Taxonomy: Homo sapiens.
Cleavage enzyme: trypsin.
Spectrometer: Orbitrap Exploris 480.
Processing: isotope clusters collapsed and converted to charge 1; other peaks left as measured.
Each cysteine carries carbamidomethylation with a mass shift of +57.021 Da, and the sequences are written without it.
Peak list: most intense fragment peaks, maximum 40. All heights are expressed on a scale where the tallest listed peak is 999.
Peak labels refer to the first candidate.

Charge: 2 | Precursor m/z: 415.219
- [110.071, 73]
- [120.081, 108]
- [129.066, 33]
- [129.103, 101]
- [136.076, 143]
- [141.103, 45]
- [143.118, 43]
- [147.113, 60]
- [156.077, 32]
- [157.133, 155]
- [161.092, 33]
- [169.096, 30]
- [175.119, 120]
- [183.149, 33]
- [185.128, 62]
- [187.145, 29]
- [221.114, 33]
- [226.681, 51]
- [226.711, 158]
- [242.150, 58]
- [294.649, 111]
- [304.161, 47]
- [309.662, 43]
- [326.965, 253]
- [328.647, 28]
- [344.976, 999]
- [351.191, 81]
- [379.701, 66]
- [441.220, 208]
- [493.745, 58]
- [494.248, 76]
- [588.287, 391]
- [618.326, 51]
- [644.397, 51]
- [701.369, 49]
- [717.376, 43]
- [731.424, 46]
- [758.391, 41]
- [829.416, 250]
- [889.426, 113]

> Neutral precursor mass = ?
Evaluating 2 × (m/z − 1.00728) gives 828.423 Da.

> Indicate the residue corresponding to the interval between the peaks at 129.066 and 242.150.
The spacing of 113.084 matches leucine or isoleucine (L/I), whose residue mass is 113.084.

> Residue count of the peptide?
7 residues long.

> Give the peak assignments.
175.119	y_1
304.161	y_2
441.220	y_3
588.287	y_4
294.649	y_4^2+
701.369	y_5
351.191	y_5^2+
758.391	y_6
379.701	y_6^2+
129.066	b_2
242.150	b_3
110.071	Imm-H
120.081	Imm-F

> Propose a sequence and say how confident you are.
AGIFHER (confidence 0.99)

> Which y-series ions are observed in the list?
y1, y2, y3, y4, y5 and y6.